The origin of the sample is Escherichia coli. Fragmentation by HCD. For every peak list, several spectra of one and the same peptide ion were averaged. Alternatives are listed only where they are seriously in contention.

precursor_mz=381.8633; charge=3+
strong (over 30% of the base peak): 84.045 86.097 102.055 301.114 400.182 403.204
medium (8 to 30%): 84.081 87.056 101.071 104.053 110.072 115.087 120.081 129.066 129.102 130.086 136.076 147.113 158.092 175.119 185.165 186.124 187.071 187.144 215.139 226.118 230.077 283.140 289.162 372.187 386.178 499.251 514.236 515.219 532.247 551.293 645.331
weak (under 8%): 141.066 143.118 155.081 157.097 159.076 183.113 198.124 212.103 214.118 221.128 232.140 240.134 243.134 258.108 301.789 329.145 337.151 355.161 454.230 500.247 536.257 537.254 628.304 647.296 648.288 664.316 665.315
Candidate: ADNVVLENGGR
Est. probability: 99%
Next best: nothing close
PTMs: none
Monoisotopic mass: 1142.5680 Da
Bonds covered: 9 of 10
Protein match: Antigen 43 (flu, P39180)
Location: 338-348
Protein's organism: Escherichia coli
Residues the ladder does not order: A1-D2
Peak annotations:
84.045 E-H2O immonium
86.097 L/I immonium
87.056 N immonium
102.055 E immonium
158.092 y1-NH3+
159.076 a2+
175.119 y1+
186.124 int. NV-CO
187.071 b2+
214.118 int. NV
215.139 int. LE-CO
230.077 int. DN
232.140 y2+
243.134 int. LE
289.162 y3+
301.114 b3+
329.145 int. DNV
372.187 a4+
386.178 y4-NH3+
400.182 b4+
403.204 y4+
499.251 b5+
514.236 y5-H2O+
515.219 y5-NH3+
532.247 y5+
628.304 y6-NH3+
645.331 y6+